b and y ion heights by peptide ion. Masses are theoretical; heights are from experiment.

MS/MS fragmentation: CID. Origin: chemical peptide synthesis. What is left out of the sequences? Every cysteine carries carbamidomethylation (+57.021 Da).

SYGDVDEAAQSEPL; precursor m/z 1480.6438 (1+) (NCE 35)
573.288 1 y5
637.246 2 b6
644.325 2 y6
715.362 1 y7
766.289 3 b7
837.326 7 b8
844.405 1 y8
908.363 9 b9
959.432 1 y9
1036.422 28 b10
1123.454 17 b11
1230.548 4 y12
1252.496 100 b12
1349.549 6 b13

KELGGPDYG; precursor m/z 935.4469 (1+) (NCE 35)
354.130 1 y3
371.229 3 b3
428.250 4 b4
451.182 10 y4
485.272 12 b5
508.204 7 y5
565.225 9 y6
582.325 2 b6
678.309 24 y7
697.352 100 b7
807.352 8 y8
860.415 73 b8

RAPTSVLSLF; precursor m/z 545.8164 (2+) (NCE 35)
166.086 14 y1
228.146 9 b2
279.170 18 y2
363.219 25 b7^2+
366.202 8 y3
406.735 19 b8^2+
426.246 4 b4
463.277 100 b9^2+
479.286 12 y4
513.278 12 b5
578.355 6 y5
612.346 15 b6
665.387 1 y6
725.430 25 b7
812.462 39 b8
863.487 15 y8
925.547 36 b9

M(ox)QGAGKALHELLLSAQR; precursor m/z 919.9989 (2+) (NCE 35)
374.215 3 y3
404.160 3 b4
461.181 16 b5
574.331 8 y5
589.276 3 b6
660.313 5 b7
687.415 11 y6
689.912 5 y12^2+
718.423 5 y13^2+
733.395 5 b14^2+
753.941 13 y14^2+
768.914 5 b15^2+
773.397 18 b8
782.452 18 y15^2+
800.499 18 y7
832.943 3 b16^2+
846.481 13 y16^2+
910.456 100 b9
929.541 13 y8
1039.499 8 b10
1066.600 26 y9
1152.583 5 b11
1179.684 21 y10
1250.722 26 y11
1265.667 5 b12
1378.817 11 y12
1435.838 8 y13
1563.897 5 y15
1664.879 5 b16

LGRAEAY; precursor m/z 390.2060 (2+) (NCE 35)
182.081 59 y1
253.118 20 y2
299.669 6 b6^2+
327.214 3 b3
382.161 5 y3
398.251 2 b4
527.294 30 b5
598.331 100 b6
609.299 2 y5
666.321 8 y6

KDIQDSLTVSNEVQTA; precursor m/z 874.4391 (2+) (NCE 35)
319.161 4 y3
357.213 4 b3
418.230 2 y4
485.272 4 b4
544.285 4 b10^2+
547.272 2 y5
600.299 11 b5
601.307 6 b11^2+
661.315 5 y6
665.828 9 b12^2+
687.331 6 b6
715.362 7 b13^2+
748.347 42 y7
779.391 19 b14^2+
800.415 32 b7
829.915 100 b15^2+
847.416 29 y8
901.463 12 b8
948.463 15 y9
1000.531 88 b9
1061.547 2 y10
1087.563 9 b10
1148.579 4 y11
1201.606 5 b11
1263.606 4 y12
1330.649 8 b12
1391.665 2 y13
1429.717 19 b13
1619.776 2 y15